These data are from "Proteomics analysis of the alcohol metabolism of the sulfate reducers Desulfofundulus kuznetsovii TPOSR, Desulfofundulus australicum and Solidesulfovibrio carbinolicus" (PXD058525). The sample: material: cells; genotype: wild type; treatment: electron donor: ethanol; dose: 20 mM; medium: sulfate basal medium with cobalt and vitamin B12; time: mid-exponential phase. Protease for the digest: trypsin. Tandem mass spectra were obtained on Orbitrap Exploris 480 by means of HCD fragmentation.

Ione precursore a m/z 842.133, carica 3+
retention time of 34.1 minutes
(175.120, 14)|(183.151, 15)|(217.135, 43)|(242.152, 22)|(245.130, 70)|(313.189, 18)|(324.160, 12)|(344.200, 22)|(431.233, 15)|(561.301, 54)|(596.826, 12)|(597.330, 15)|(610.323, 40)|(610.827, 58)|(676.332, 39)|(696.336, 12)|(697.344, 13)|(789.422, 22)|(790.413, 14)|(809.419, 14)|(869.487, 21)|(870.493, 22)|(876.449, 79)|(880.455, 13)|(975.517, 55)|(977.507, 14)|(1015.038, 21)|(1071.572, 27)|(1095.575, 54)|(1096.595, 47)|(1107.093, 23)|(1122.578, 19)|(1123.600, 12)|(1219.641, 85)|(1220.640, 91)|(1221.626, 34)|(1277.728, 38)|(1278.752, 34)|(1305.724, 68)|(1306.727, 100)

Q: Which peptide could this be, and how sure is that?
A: AGLAALSREPEPIPFVSIDSPTTR (fairly high, 90%)

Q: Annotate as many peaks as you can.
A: 175.120 -> y1; 217.135 -> internal-PF-CO; 242.152 -> b3; 245.130 -> internal-PF; 313.189 -> b4; 324.160 -> internal-PEP; 344.200 -> internal-PFV; 431.233 -> internal-PFVS; 561.301 -> y5; 596.826 -> b12^2; 597.330 -> b12^2 13C; 610.323 -> y11^2; 610.827 -> y11^2 13C; 676.332 -> y6; 789.422 -> y7; 869.487 -> b9; 870.493 -> b9 13C; 876.449 -> y8; 975.517 -> y9; 1095.575 -> b11; 1122.578 -> y10; 1219.641 -> y11; 1220.640 -> y11 13C; 1277.728 -> a13; 1305.724 -> b13; 1306.727 -> b13 13C

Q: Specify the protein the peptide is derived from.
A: Ribonuclease II (C3Y92_18770, A0A4P6HUK2, Solidesulfovibrio carbinolicus), residues 279 to 302.

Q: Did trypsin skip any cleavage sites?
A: 1, C-terminal to R8.